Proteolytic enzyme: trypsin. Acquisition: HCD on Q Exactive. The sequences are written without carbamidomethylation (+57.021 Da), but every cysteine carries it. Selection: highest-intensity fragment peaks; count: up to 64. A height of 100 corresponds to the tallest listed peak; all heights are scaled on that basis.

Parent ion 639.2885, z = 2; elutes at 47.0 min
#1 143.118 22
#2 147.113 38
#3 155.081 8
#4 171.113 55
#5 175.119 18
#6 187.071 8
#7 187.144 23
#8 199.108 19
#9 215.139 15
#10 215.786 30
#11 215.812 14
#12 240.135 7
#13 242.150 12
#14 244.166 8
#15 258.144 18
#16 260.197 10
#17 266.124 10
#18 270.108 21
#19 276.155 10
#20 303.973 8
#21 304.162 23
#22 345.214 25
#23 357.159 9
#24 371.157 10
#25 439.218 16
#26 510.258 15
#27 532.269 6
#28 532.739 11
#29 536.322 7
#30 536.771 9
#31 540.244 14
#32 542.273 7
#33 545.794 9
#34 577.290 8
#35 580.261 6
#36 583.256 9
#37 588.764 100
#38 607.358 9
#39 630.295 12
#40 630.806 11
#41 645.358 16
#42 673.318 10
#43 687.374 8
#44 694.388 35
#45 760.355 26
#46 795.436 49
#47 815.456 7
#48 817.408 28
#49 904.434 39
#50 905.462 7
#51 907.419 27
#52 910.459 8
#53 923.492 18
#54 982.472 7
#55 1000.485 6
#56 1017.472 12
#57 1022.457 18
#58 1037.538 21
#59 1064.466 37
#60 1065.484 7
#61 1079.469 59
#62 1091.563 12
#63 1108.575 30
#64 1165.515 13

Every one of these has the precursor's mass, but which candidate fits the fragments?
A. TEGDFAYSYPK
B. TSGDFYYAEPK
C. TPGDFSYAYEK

C, TPGDFSYAYEK. The matched b and y ions number 3 for A, 4 for B and 13 for C.

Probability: 0.99
Ion assignments: y1 = 147.113, a2 = 171.113, b2 = 199.108, y2-H2O = 258.144, int PGD = 270.108, y2 = 276.155, b4 = 371.157, y3 = 439.218, y4 = 510.258, y9++ = 540.244, y10++ = 588.764, y5 = 673.318, y6 = 760.355, y7 = 907.419, y8 = 1022.457, y9 = 1079.469